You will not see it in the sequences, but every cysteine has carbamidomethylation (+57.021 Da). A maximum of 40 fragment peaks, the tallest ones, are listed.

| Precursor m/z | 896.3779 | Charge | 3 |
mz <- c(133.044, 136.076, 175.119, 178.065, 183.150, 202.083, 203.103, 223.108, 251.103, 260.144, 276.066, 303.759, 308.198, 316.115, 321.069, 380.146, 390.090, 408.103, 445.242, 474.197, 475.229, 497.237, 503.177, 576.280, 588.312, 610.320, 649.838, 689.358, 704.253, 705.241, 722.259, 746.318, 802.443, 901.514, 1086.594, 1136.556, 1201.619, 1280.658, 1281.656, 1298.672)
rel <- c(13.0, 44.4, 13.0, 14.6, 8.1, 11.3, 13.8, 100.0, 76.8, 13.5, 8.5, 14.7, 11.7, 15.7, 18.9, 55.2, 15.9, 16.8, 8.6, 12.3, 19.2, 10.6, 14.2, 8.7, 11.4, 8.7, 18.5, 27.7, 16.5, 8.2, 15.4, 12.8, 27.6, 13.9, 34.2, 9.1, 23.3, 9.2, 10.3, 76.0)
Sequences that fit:
#1 CCSINSPPLYCDSEIDAEMKNSP 90%
Precursor mass error: +3.7 ppm
Intensity explained: 27%
Bond coverage: 6 of 22
Source protein: Vitamin D-binding protein (GC, F6T0P6)
Residues: 466-488
Stretches of unproven order: I4-S6, P7-E18, K20-N21, S22-P23
Ion assignments:
m/z 136.076: imm. Y
m/z 321.069: b2
m/z 408.103: b3
m/z 704.253: b6-H2O
m/z 390.090: b3-H2O
m/z 316.115: DAE internal
m/z 722.259: b6
m/z 503.177: b4-H2O
m/z 203.103: y2
m/z 133.044: a1
m/z 746.318: PPLYCD internal
m/z 308.198: PPL internal
m/z 576.280: y5
m/z 445.242: y4
m/z 705.241: b6-NH3

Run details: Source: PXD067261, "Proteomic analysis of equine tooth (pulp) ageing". Organism(s): Equus caballus. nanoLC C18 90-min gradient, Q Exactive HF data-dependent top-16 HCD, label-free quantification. Proteins were subjected to digestion with trypsin. Measured on Q Exactive HF.